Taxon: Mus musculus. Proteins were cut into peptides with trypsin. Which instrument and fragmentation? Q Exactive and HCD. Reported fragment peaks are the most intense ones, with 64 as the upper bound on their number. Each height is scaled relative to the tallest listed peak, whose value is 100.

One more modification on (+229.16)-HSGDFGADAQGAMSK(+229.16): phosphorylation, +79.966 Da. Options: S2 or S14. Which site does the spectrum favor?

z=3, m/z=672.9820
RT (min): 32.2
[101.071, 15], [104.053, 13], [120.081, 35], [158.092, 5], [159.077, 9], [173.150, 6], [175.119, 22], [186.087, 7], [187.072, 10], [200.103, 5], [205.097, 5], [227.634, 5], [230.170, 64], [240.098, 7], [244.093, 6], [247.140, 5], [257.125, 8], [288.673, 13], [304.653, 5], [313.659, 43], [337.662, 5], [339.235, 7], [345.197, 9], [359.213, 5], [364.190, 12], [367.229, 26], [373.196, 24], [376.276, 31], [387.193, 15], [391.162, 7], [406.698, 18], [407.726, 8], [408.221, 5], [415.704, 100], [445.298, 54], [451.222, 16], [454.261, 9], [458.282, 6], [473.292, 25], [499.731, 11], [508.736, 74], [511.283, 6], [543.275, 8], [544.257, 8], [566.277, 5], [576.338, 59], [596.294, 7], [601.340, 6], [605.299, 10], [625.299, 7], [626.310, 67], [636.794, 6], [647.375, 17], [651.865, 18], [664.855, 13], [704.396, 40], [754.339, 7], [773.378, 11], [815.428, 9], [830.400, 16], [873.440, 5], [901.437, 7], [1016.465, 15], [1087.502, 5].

What is seen for b6^2 at 415.704, b8^2 at 508.736 and b4 at 626.310 fits S14 and does not fit S2. Site = S14; peptide = (+229.16)-HSGDFGADAQGAMS(+79.97)K(+229.16).

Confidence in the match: firm, 99%
Peak assignments: {"imm. Q": 101.071, "imm. M": 104.053, "imm. F": 120.081, "internal QG-28": 158.092, "internal AD-28": 159.077, "internal QG": 186.087, "internal AD": 187.072, "internal AQ": 200.103, "internal FG": 205.097, "b2^2": 227.634, "whole tag": 230.170, "internal GAD": 244.093, "b3-18^2": 247.140, "internal AQG": 257.125, "y3-98^2": 288.673, "b4-18^2": 304.653, "b4^2": 313.659, "y3^2": 337.662, "a1": 339.235, "b1": 367.229, "y1": 376.276, "b5^2": 387.193, "internal DFGA": 391.162, "b6-18^2": 406.698, "b6^2": 415.704, "y2-98": 445.298, "b7^2": 451.222, "b2": 454.261, "b8-18^2": 499.731, "b8^2": 508.736, "b3": 511.283, "y2": 543.275, "b9^2": 544.257, "y3-98": 576.338, "b4": 626.310, "b11^2": 636.794, "y4-98": 647.375, "y5-98": 704.396, "b5": 773.378, "b6": 830.400, "a7": 873.440, "b7": 901.437, "b8": 1016.465, "b9": 1087.502}